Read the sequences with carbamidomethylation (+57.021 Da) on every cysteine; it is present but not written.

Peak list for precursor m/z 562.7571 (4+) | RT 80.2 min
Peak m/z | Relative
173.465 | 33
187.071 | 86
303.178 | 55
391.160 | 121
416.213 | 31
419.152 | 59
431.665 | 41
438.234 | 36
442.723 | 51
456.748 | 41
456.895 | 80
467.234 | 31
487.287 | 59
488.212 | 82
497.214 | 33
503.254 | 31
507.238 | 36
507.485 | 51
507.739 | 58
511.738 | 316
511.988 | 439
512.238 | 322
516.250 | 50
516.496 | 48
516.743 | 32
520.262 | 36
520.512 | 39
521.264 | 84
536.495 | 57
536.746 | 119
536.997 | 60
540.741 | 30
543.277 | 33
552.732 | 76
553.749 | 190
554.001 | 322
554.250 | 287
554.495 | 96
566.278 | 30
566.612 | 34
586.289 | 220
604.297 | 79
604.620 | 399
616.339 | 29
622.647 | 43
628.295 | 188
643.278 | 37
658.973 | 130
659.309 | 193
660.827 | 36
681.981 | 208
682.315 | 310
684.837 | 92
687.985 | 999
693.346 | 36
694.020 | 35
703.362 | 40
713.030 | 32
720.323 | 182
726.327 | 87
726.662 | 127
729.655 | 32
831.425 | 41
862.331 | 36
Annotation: 187.071 is b2, 303.178 is y2, 419.152 is b4-H2O, 431.665 is b8-H2O++, 442.723 is y7++, 456.895 is y11+++, 488.212 is b9-H2O++, 497.214 is b9++, 503.254 is y4, 552.732 is b10-H2O++, 566.278 is y14+++, 566.612 is y14+++ isotope, 604.620 is y15+++, 616.339 is y5, 628.295 is y10++, 658.973 is y16+++, 659.309 is y16+++ isotope, 684.837 is y11++, 687.985 is y17+++, 726.327 is y18+++, 726.662 is y18+++ isotope, 862.331 is b8-H2O
Rank 1: ADSYDRGDLENQMHIAEQR
Reliability: very high, 99%
Molecular formula: C91H142N30O35S
Monoisotopic mass: 2246.9975 Da
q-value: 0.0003
Protein match: E3 ubiquitin-protein ligase ARIH2 (Arih2, Q9Z1K6)
Location: 463-481
Species: Mus musculus
Residues whose order the peaks leave open: R6-D8, E10-Q12, M13-H14, A16-E17, Q18-R19

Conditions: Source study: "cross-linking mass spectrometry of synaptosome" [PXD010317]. The sample is from Mus musculus. Sample conditions: run type: fraction series; strain: C57BL/6; material: hippocampus; extract: synaptosome fraction; treatment: DSSO cross-linking; fraction: SCX fraction 17. The enzyme used for digestion was trypsin. Run on LTQ Orbitrap Elite, fragmented with CID.